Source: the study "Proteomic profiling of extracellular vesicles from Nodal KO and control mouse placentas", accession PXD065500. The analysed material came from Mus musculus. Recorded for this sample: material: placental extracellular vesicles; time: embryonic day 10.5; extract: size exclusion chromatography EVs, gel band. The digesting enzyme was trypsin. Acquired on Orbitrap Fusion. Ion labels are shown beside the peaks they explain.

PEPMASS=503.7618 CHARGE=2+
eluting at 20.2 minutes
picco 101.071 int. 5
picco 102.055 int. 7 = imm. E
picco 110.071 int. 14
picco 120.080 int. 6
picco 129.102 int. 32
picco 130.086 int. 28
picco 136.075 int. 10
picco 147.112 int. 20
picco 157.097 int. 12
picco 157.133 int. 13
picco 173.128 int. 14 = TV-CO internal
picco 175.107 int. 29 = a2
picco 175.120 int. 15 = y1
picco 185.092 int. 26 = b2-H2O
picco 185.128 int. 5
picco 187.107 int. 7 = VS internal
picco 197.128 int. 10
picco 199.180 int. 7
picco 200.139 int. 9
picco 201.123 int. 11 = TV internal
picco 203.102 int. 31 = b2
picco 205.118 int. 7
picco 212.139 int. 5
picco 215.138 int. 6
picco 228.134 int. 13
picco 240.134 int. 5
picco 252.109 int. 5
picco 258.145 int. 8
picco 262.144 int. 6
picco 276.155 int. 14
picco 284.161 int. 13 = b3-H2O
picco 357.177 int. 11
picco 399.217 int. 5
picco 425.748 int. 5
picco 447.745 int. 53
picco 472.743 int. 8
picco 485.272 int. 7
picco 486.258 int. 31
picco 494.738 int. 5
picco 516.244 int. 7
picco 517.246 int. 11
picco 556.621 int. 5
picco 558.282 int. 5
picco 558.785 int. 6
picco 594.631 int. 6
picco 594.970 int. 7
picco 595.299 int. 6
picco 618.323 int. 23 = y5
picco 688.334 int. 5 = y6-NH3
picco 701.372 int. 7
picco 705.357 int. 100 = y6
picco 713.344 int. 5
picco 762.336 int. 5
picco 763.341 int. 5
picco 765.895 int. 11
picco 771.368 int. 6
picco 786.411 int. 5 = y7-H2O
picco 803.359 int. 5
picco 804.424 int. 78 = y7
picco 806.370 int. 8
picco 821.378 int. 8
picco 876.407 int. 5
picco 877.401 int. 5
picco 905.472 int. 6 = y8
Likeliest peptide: TTVSNSLER 99%
Modifications: none; Molecular formula: C40H71N13O17; Theoretical neutral mass: 1005.5091 Da; Mass error: -0.0 ppm; Share of listed intensity explained: 43%; Bonds covered: 5 of 8; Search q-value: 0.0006; Protein match: Apolipoprotein B-100 (Apob, E9Q414); Taxon: Mus musculus; Measured neutral mass: 1005.509 Da; Stretches of unproven order: N5-E8